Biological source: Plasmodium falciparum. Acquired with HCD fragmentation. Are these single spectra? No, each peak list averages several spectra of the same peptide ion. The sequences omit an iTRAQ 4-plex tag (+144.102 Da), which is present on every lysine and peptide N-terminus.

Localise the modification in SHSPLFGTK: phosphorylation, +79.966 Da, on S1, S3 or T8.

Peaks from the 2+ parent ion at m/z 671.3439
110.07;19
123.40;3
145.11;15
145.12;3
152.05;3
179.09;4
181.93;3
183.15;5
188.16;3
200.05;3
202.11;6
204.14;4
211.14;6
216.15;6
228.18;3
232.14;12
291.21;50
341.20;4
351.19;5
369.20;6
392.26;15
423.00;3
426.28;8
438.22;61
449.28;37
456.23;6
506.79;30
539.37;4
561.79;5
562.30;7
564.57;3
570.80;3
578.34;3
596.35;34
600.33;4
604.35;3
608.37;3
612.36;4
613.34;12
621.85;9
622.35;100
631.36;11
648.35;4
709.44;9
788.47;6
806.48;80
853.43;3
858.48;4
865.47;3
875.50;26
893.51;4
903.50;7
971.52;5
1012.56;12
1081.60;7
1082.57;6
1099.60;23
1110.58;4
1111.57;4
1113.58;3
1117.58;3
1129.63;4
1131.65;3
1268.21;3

The signal assigned to b1 at 232.14 and b2 at 369.20 is compatible with S3 and not with S1. The ion evidence from y3 at 449.28, y4 at 596.35 and y6 at 806.48 matches a modified S3 and not a modification on T8. S3 carries the modification: SHS(ph)PLFGTK.

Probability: 0.99
Matched peaks: y1 +K (291.21); y2 +T (392.26); y3 +G (449.28); y4 +F (596.35); y5 +L (709.44); y6 +P (806.48); b1 +S (232.14); b2 +H (369.20); y4-H2O (578.34); y6-H2O (788.47); y7-H3PO4 (875.50); y8-H3PO4 (1012.56); y8-H3PO4^2 (506.79); b2-H2O (351.19); b3-H3PO4 (438.22); b5-H3PO4 (648.35); a1 (204.14); a2 (341.20); parent-H3PO4^2 (622.35); internal PL-CO (183.15); internal PL (211.14); H immonium (110.07); intact tag (145.11)